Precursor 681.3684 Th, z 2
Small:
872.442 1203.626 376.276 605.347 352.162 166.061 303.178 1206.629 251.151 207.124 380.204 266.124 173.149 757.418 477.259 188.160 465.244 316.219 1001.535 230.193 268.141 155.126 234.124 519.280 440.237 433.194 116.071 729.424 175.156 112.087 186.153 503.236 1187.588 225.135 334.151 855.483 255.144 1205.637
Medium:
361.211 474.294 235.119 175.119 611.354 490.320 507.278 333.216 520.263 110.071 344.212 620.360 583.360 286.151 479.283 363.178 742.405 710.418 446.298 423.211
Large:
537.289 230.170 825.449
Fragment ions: 175.119 = y1 +R, 303.178 = y2 +Q, 440.237 = y3 +H, 537.289 = y4 +P, 1001.535 = y8, 361.211 = b1 +[+229.1629]-M, 474.294 = b2 +L, 611.354 = b3 +H, 710.418 = b4 +V, 825.449 = b5 +D, 286.151 = y2-NH3, 423.211 = y3-NH3, 519.280 = y4-H2O, 520.263 = y4-NH3, 333.216 = a1, 446.298 = a2, 583.360 = a3, 207.124 = internal PH-CO, 235.119 = internal PH, 251.151 = internal LH, 266.124 = internal HQ, 352.162 = internal HVD, 363.178 = internal PHQ, 465.244 = internal LHVD, 110.071 = imm(H), 112.087 = imm(R-NH3), 230.170 = tag ion
Suggested sequence: [+229.1629]-MLHVDPHQR
Probability: 99%
Modified residues: a TMT 6/10/11-plex tag on the N-terminus
Molecular formula: C56[13C]4H97N18[15N]O15S
Calculated mass: 1360.7237 Da
Error: -1.1 ppm
Explained intensity: 75%
Backbone bonds with an ion: 8 of 8
Precursor neutral mass: 1360.722 Da
Residues whose order the peaks leave open: none

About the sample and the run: Taxonomy: Homo sapiens. Peptides were produced with trypsin as the protease.